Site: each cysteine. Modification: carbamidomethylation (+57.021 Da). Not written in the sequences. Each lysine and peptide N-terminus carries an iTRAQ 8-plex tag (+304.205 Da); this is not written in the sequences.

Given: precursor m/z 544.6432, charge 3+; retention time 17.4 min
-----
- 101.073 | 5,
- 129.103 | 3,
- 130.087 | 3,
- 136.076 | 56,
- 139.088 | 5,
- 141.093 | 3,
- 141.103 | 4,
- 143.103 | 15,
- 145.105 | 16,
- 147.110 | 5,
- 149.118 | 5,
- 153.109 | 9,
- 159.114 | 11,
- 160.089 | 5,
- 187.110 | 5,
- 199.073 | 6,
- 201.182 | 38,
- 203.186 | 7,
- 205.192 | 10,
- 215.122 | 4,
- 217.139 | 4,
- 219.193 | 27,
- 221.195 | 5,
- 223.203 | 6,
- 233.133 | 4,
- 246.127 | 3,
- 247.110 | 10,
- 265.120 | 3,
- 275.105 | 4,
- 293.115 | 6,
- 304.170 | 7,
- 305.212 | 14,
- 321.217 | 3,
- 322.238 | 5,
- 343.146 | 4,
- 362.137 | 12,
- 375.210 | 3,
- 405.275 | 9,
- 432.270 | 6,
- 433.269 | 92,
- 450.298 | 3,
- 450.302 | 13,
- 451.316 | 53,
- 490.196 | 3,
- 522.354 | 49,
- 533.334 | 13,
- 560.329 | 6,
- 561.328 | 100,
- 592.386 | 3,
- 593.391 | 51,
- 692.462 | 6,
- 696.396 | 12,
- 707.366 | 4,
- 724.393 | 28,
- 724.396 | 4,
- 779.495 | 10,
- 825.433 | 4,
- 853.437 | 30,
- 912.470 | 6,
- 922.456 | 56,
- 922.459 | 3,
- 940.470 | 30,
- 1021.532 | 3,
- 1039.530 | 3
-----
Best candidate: QQYESVAAK
Probability correct: 99%
Mods: only the fixed ones | Calculated monoisotopic mass: 1630.9140 Da | Precursor error: -3.8 ppm | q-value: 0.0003 | Source protein: Vimentin (Vim, P20152) | Taxon: Mus musculus | Order taken from the database: none
Peak labels: {"136.076": "Imm-Y", "265.120": "int YE-CO", "293.115": "int YE", "305.212": "cleaved tag", "405.275": "a1", "433.269": "b1", "451.316": "y1", "522.354": "y2", "533.334": "a2", "561.328": "b2", "593.391": "y3", "692.462": "y4", "696.396": "a3", "707.366": "b3-NH3", "724.393": "b3", "779.495": "y5", "853.437": "b4", "912.470": "a5", "922.456": "b5-H2O", "940.470": "b5", "1021.532": "b6-H2O", "1039.530": "b6"}

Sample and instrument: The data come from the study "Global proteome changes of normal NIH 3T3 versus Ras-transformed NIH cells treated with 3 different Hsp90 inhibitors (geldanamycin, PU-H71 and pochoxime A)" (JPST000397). Species: Mus musculus. Experimental condition: material: cultured fibroblast cells; time: 24 h treatment; medium: DMEM with 10% fetal bovine serum; mixed in run: normal NIH-3T3 and Ras-transformed NIH-3T3 cells treated with vehicle (DMSO), geldanamycin, PU-H71 or pochoxime A. The protease here was trypsin. Note that the instrument was TripleTOF 5600.